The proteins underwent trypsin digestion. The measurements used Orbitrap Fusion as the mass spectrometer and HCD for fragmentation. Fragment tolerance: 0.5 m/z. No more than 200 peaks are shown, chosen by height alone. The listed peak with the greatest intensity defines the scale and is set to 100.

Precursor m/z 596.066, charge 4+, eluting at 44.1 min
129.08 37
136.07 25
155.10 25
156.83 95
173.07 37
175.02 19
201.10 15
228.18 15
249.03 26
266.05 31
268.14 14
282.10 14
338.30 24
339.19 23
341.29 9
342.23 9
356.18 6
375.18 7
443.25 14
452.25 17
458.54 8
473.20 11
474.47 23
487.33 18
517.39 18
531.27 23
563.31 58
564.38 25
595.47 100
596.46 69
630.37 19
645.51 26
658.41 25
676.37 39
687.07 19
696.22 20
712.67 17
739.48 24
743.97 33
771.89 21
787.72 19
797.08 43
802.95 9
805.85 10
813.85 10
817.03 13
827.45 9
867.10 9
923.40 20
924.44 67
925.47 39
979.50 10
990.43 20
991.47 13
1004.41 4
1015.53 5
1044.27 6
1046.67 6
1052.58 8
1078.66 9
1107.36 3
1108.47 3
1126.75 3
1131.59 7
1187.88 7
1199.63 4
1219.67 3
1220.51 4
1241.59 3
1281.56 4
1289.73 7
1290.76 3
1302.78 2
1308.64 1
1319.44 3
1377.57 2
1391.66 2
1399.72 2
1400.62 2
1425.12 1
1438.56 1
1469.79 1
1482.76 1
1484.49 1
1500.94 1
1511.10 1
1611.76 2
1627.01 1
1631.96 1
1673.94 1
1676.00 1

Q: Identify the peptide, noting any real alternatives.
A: HSLPQLLDSTGTSQEYHIVKK (prob. 99%)

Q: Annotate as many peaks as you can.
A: 487.33 is y4, 1289.73 is y11, 645.51 is y11 2+, 696.22 is y12 2+, 739.48 is y13 2+, 797.08 is y14 2+, 338.30 is b3, 563.31 is b5, 282.10 is b5 2+, 676.37 is b6, 1004.41 is b18 2+, 129.08 is y1-H2O, 356.18 is y3-H2O, 687.07 is y12-H2O 2+, 658.41 is b6-H2O, 787.72 is y6 or y14-H2O 2+, 136.07 is Y immonium, 564.38 is b5 13C, 1290.76 is y11 13C

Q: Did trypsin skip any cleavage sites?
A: Uncut after K20; total 1.

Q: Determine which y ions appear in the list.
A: y4, y11, y12, y13 and y14.

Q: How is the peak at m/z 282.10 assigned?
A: The m/z 282.10 peak is b5 2+, meaning the first 5 residues (HSLPQ), charge 2+.